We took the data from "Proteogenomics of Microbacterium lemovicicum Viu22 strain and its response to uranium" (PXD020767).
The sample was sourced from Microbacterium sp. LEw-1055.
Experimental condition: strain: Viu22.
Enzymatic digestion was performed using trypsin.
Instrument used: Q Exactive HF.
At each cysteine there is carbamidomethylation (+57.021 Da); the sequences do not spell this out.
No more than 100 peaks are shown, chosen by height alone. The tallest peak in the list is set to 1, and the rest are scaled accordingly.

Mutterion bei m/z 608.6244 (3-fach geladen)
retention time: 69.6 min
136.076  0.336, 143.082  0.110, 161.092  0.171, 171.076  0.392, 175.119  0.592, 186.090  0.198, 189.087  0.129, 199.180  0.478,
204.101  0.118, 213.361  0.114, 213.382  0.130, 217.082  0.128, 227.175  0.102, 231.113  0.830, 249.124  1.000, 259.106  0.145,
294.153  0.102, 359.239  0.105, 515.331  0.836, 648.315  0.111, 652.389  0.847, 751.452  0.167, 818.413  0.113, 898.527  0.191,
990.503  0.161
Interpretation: EFSTDDSGSFVHGVLAR
How sure: high, 90%
Alternative assignments: none
PTMs: none
Chemical formula: C79H118N22O28
Error: +1.5 ppm
Residues whose order the peaks leave open: E1-S9, G13-V14, L15-A16
Ion assignments: y1 175.12 | y3 359.24 | y5 515.33 | y6 652.39 | y7 751.45 | y8 898.53 | b2-H2O 259.11 | a2 249.12 | internal-ST-CO 161.09 | internal-ST-H2O 171.08 | internal-ST 189.09 | internal-TD 217.08